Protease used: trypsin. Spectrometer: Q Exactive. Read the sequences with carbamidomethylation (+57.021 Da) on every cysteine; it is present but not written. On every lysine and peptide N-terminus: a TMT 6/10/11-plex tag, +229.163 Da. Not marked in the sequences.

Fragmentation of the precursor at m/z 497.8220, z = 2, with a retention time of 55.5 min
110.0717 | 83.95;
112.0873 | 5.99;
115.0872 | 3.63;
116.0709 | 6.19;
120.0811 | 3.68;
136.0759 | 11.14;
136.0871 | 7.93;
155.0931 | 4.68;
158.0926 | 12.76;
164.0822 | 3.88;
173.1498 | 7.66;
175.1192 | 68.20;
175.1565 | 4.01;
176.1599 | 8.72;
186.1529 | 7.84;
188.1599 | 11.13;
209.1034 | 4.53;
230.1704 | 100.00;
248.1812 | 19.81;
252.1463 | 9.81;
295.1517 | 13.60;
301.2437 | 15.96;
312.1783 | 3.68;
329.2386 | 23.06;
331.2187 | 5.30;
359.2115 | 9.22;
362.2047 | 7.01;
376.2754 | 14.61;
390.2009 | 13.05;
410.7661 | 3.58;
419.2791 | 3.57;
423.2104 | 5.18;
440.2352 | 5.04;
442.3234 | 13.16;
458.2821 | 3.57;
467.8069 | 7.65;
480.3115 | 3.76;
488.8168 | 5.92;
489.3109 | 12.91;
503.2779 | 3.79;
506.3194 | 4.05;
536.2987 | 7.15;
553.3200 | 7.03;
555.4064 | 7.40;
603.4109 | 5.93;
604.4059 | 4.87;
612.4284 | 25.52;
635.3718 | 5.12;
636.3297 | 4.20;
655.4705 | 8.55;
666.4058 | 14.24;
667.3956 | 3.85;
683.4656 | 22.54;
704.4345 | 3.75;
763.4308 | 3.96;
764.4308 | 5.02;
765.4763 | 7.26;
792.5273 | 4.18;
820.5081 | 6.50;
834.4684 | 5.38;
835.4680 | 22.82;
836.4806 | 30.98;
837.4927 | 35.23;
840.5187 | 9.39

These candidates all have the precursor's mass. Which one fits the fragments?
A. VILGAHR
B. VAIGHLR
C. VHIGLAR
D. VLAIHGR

VILGAHR, listed as A. Ion types: b and y; matched: 11 for A, 5 for B, 5 for C and 7 for D.

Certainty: 99%
Fragment annotation:
- imm. H, 110.0717
- imm. R-NH3, 112.0873
- y1-NH3, 158.0926
- y1, 175.1192
- int(AH), 209.1034
- whole tag, 230.1704
- y2-NH3, 295.1517
- a1, 301.2437
- y2, 312.1783
- b1, 329.2386
- b6^2, 410.7661
- y4-NH3, 423.2104
- y4, 440.2352
- b2, 442.3234
- parent-H2O^2, 488.8168
- parent-NH3^2, 489.3109
- y5-NH3, 536.2987
- y5, 553.3200
- b3, 555.4064
- b4, 612.4284
- a5, 655.4705
- y6, 666.4058
- b5, 683.4656